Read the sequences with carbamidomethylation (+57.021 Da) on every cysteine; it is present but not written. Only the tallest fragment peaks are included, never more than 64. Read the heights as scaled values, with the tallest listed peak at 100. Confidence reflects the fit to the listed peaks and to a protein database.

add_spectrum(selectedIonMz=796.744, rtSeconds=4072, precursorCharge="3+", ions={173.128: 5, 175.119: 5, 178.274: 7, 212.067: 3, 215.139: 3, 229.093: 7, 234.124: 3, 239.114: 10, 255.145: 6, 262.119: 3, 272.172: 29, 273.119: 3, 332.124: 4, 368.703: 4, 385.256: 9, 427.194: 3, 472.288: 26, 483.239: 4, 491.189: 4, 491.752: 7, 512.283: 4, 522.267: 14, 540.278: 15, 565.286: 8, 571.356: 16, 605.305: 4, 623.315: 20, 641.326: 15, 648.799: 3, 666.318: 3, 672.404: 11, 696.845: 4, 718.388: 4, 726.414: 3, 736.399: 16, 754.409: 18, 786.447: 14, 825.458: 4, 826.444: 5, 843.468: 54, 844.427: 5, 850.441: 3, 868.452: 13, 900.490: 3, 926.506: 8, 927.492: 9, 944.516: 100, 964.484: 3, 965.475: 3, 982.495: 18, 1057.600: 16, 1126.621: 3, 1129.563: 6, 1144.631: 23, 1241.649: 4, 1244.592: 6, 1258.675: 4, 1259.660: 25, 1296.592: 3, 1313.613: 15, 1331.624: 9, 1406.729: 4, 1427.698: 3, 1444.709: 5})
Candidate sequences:
1) HTTSITINNFN[Deamidated]SITGNTVSLPR (0.99)
Matched intensity: 92% | From protein: Minichromosome maintenance protein 5 (MCM5, P29496) | Species: Saccharomyces cerevisiae | Measured neutral mass: 2387.210 Da | Order not fixed by the main ion series: H1-T2, T3-S4
Ions assigned: 944.516 y9 | 843.468 y8 | 272.172 y2 | 472.288 y4 | 1259.660 y12 | 1144.631 y11 | 623.315 b6-H2O | 982.495 b9 | 754.409 b7 | 1057.600 y10 | 571.356 y5 | 736.399 b7-H2O | 641.326 b6 | 540.278 b5 | 1313.613 b12-H2O | 522.267 b5-H2O | 786.447 y7 | 868.452 b8 | 672.404 y6 | 239.114 b2 | 1331.624 b12 | 927.492 y9-NH3 | 385.256 y3 | 565.286 b10++ | 926.506 y9-H2O | 229.093 int NN | 491.752 b9++ | 1244.592 b11 | 255.145 y2-NH3 | 1129.563 b10 | 826.444 y8-NH3 | 175.119 y1 | 1444.709 b13 | 1241.649 y12-H2O | 825.458 y8-H2O | 512.283 a5 | 1406.729 y13 | 491.189 int NNFN[Deamidated] | 368.703 b7-H2O++ | 483.239 b9-NH3++ | 964.484 b9-H2O | 427.194 b4 | 850.441 b8-H2O | 726.414 a7 | 965.475 b9-NH3 | 215.139 int IT | 1126.621 y11-H2O | 262.119 int NF | 234.124 int NF-CO | 666.318 b12++ | 273.119 int TGN

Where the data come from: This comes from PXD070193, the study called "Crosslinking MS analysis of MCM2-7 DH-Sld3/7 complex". The sample was prepared from Saccharomyces cerevisiae. Sample details: run type: fraction series; material: purified MCM2-7 double hexamer-Sld3/Sld7 protein complex; treatment: BS3 crosslinking; dose: 5 mM BS3; extract: tryptic peptides, size exclusion enriched crosslinked peptides; fraction: SEC fraction 9. Protein digestion was performed with trypsin. Acquired on Orbitrap Fusion Lumos.